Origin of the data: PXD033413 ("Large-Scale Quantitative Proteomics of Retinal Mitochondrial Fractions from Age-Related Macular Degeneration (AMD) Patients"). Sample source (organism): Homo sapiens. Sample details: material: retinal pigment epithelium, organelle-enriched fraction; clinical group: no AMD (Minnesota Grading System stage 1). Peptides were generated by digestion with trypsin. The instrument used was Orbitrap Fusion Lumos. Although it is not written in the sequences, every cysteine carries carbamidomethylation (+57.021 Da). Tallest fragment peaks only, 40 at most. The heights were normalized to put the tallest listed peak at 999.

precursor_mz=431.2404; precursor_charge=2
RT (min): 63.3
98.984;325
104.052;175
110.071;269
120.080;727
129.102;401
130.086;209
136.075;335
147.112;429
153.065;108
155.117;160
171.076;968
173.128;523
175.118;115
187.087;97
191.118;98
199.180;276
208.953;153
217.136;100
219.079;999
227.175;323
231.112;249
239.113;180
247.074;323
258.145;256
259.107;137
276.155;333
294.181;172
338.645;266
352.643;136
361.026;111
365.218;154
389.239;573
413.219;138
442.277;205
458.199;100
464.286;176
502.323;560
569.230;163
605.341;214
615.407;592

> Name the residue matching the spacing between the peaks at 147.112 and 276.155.
That is a gap of 129.043, so it matches glutamate (E) (residue mass 129.043).

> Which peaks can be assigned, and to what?
mz,ion
147.11,y1 +K
276.16,y2 +E
389.24,y3 +L
502.32,y4 +I
615.41,y5 +I
247.07,b2 +DM
129.10,y1-H2O
130.09,y1-NH3
258.15,y2-H2O
365.22,y6-NH3²⁺
219.08,a2
104.05,imm(M)

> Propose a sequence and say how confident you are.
{"DMIILEK": "confident, 99%"}

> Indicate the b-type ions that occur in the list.
b2.

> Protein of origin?
Mitochondrial calcium uniporter regulator 1 (MCUR1, Q96AQ8), residues 230 to 236.